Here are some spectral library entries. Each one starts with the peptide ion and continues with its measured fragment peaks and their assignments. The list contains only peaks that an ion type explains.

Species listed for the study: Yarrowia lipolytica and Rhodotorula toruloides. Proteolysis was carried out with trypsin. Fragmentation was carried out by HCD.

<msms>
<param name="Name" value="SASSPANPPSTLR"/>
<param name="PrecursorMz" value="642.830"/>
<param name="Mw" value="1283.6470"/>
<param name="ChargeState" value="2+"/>
<productMz>131.080 141.102 159.075 169.097 175.118 228.096 246.107 283.140 288.202 315.129 333.141 335.698 370.172 389.246 392.721 476.764 483.222 520.280 573.334 597.262 598.251 615.275 633.826 634.319 670.389 784.432 855.467 952.522 1126.581</productMz>
<height>6 2 13 4 5 6 5 14 5 14 3 4 4 2 2 54 2 12 9 5 4 6 8 3 100 25 11 68 9</height>
<ann>"a2" "internal PA-CO" "b2" "internal PA" "y1" "b3-H2O" "b3" "internal PAN" "y2" "b4-H2O" "b4" "y6^2" "internal SPAN" "y3" "y7^2" "y9^2" "b6-H2O" "y10^2" "y5" "b7-H2O" "b7-NH3" "b7" "p-H2O^2" "p-NH3^2" "y6" "y7" "y8" "y9" "y11"</ann>
</msms>
Certainty: 99%

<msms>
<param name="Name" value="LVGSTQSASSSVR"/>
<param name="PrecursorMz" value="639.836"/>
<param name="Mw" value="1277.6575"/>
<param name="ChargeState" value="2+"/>
<productMz>175.118 185.164 213.159 230.113 270.180 329.217 339.202 357.212 361.218 402.203 411.209 440.249 448.251 452.727 458.261 461.732 524.754 533.759 535.283 568.307 574.288 583.294 586.319 606.320 630.830 675.340 693.352 803.400 804.385 821.409 922.457 1009.489 1048.500 1049.487 1066.510 1165.579</productMz>
<height>3 43 22 2 6 1 2 3 2 1 2 2 4 9 1 3 4 4 12 2 3 10 2 14 7 1 32 1 2 22 22 10 5 3 100 3</height>
<ann>"y1" "a2" "b2" "internal TQ" "b3" "a4" "b4-H2O" "b4" "y3" "y8-H2O^2" "y8^2" "b5-H2O" "y4" "y9-H2O^2" "b5" "y9^2" "y11-H2O^2" "y11^2" "y5" "b6-H2O" "y12-H2O^2" "y12^2" "b6" "y6" "p-H2O^2" "y7-H2O" "y7" "y8-H2O" "y8-NH3" "y8" "y9" "y10" "y11-H2O" "y11-NH3" "y11" "y12"</ann>
</msms>
Certainty: 99%